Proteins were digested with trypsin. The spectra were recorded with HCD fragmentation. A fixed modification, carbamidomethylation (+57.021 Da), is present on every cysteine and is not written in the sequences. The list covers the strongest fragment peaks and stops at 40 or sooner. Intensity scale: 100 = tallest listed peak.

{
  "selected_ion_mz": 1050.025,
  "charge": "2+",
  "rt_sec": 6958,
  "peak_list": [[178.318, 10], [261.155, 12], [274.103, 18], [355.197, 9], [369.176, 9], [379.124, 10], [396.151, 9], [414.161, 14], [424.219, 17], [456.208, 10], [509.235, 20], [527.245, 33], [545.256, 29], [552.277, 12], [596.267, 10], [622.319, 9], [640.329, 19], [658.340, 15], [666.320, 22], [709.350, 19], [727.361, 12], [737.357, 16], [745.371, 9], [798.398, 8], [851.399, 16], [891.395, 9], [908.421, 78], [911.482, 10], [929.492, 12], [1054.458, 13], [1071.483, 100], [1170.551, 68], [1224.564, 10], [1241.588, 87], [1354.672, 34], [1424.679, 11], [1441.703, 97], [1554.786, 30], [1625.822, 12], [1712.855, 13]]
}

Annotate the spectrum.
261.155 -> y2+; 274.103 -> b3+; 369.176 -> b4-H2O+; 424.219 -> y3+; 456.208 -> b5-H2O+; 527.245 -> b6-H2O+; 545.256 -> b6+; 552.277 -> y4+; 640.329 -> b7-H2O+; 658.340 -> b7+; 666.320 -> y5+; 727.361 -> b8-H2O+; 737.357 -> y6+; 745.371 -> b8+; 851.399 -> y7+; 891.395 -> y8-NH3+; 908.421 -> y8+; 911.482 -> b10-H2O+; 929.492 -> b10+; 1054.458 -> y9-NH3+; 1071.483 -> y9+; 1170.551 -> y10+; 1224.564 -> y11-NH3+; 1241.588 -> y11+; 1354.672 -> y12+; 1424.679 -> y13-NH3+; 1441.703 -> y13+; 1554.786 -> y14+; 1625.822 -> y15+; 1712.855 -> y16+

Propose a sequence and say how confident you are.
  GDTLSAISLAVYGNANQYNK: 99%

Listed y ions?
y2, y3, y4, y5, y6, y7, y8, y9, y10, y11, y12, y13, y14, y15 and y16.